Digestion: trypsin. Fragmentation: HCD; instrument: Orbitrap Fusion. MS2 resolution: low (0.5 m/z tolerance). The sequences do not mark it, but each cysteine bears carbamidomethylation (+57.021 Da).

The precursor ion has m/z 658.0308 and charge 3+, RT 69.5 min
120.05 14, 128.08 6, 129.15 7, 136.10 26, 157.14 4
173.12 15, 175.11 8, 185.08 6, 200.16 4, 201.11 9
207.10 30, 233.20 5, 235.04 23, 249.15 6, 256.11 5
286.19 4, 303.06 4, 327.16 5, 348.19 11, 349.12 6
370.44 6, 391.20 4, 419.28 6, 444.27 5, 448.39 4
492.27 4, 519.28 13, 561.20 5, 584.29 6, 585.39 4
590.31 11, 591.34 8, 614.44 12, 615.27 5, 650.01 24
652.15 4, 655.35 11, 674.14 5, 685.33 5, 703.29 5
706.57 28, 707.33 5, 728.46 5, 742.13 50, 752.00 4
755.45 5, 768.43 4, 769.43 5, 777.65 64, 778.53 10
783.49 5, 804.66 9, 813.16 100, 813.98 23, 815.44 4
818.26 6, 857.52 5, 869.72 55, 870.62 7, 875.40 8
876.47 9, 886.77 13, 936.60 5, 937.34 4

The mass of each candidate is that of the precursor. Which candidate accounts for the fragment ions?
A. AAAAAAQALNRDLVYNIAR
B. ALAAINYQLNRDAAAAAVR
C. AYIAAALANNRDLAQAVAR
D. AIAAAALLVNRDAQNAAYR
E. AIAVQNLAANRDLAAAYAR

Select C (AYIAAALANNRDLAQAVAR). Matches (b and y ions) = 2 for A, 8 for B, 18 for C, 7 for D and 4 for E.

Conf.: 0.99
Matched peaks:
| m/z | ion |
|---|---|
| 136.10 | imm. Y |
| 157.14 | y1-H2O |
| 173.12 | y3²⁺ |
| 175.11 | y1 |
| 207.10 | a2 |
| 235.04 | b2 |
| 327.16 | y3-H2O |
| 348.19 | b3 |
| 419.28 | b4 |
| 561.20 | b6 |
| 650.01 | y12²⁺ |
| 706.57 | y13²⁺ |
| 728.46 | y7 |
| 742.13 | y14²⁺ |
| 777.65 | y15²⁺ |
| 813.16 | y16²⁺ |
| 869.72 | y17²⁺ |